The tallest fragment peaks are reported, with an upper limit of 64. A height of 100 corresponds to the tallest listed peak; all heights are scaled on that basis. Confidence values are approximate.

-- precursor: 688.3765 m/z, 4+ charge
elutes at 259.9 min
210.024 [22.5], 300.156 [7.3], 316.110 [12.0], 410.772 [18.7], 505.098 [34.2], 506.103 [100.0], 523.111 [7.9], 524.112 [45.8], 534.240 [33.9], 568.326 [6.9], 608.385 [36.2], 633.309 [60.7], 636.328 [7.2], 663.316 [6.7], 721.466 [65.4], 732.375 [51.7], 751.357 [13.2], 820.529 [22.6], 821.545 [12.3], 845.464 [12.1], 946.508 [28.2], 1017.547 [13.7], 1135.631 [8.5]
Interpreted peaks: 534.240 y4; 633.309 y5 +V; 732.375 y6 +V; 845.464 y7 +L; 946.508 y8 +T; 1017.547 y9 +A; 608.385 b6; 721.466 b7 +I; 820.529 b8 +V; 410.772 b8^2+; 1135.631 b11 +AED; 568.326 b11^2+; 300.156 internal VAE; 316.110 internal AED
Sequences that fit: {"AGRPLLIVAEDVEGEALATLVVNNMR": "90%"}
Modifications: none
Error: -1.0 ppm
Intensity explained: 60%
Cleavages seen: 10 of 25
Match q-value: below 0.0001
From protein: Chaperonin GroEL (groEL, Q88N55)
Protein positions: 243-268
Protein's organism: Pseudomonas putida
Residues the ladder does not order: A1-L6, A9-D11, V12-L17, N23-R26

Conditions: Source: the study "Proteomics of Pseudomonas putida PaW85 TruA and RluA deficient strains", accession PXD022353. The material is from Pseudomonas putida KT2440. The protease here was trypsin. MS instrument: LTQ Orbitrap XL.